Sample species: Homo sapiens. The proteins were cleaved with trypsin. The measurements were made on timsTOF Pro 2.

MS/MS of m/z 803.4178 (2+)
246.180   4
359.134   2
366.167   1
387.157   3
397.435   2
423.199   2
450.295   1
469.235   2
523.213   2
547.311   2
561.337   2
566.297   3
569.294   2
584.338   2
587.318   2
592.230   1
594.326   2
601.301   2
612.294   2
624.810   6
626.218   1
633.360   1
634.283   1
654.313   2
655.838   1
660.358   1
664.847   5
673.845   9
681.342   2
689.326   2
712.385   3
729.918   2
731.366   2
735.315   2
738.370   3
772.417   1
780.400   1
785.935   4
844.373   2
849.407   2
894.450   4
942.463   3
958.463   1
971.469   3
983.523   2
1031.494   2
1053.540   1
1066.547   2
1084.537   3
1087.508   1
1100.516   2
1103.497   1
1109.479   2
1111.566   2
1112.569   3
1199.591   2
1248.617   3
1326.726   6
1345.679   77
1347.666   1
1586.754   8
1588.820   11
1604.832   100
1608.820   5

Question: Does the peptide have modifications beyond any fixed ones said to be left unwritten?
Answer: No reportable modification.

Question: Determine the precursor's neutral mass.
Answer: In daltons, 1604.821, from (m/z − 1.00728) × 2.

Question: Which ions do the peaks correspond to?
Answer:
- y2, 246.180
- y11++, 624.810
- y6, 712.385
- b6, 738.370
- b8, 894.450
- b9, 1031.494
- y10, 1111.566
- y10 iso1, 1112.569
- y11, 1248.617
- y12, 1345.679

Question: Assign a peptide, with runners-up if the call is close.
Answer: FIPHENGVHTIDVK
Certainty: 99%
Alternatives: none

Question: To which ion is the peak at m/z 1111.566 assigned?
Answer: m/z 1111.566 represents y10, namely the last 10 residues (ENGVHTIDVK), charge 1+.

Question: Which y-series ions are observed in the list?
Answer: y2, y6, y10, y11 and y12.

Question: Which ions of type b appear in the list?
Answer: b6, b8 and b9.

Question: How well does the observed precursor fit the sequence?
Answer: Error in ppm: -6.3 (calculated m/z 803.4228).